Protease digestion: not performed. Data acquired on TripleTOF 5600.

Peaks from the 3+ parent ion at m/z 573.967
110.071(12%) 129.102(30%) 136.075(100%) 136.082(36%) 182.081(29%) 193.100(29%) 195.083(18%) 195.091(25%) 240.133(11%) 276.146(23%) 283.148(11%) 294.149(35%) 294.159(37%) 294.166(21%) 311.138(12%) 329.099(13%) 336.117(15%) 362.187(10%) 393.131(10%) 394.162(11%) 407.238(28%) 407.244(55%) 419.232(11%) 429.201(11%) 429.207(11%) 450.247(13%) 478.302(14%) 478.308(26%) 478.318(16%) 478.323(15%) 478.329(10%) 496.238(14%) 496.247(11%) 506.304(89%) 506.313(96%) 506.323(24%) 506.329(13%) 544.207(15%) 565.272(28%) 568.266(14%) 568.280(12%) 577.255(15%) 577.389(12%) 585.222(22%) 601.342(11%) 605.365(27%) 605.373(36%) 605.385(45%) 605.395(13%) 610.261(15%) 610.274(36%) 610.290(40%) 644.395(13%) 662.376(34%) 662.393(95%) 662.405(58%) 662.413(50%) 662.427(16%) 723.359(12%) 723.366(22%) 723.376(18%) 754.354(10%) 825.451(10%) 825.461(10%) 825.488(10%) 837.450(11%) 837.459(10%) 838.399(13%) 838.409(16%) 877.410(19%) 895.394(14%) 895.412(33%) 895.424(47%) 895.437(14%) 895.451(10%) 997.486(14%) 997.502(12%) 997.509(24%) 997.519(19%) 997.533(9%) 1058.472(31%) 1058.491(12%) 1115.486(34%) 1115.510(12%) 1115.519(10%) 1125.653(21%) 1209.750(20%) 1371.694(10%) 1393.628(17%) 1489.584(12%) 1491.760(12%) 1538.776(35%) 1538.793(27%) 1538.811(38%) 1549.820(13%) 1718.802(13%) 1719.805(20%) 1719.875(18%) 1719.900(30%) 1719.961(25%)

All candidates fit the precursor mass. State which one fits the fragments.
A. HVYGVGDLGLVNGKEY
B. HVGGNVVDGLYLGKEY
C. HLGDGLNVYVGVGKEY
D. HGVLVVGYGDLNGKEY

Final answer: D, HGVLVVGYGDLNGKEY.

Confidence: 99%
Marked peaks: imm(H) 110.071; imm(Y) 136.075; y1 182.081; b2 195.091; b3-H2O 276.146; b3 294.159; internal YGD 336.117; y6^2 362.187; b4 407.238; internal VVGY 419.232; internal NGKE 429.207; a5 478.318; y4 496.238; b5 506.313; parent-NH3^3 568.280; a6 577.389; b6 605.373; y5 610.290; b7-H2O 644.395; b7 662.393; y6 723.366; b8 825.461; y7 838.399; y8-H2O 877.410; y8 895.412; b10 997.509; y9 1058.472; y10 1115.510; b15 1538.793; parent 1719.875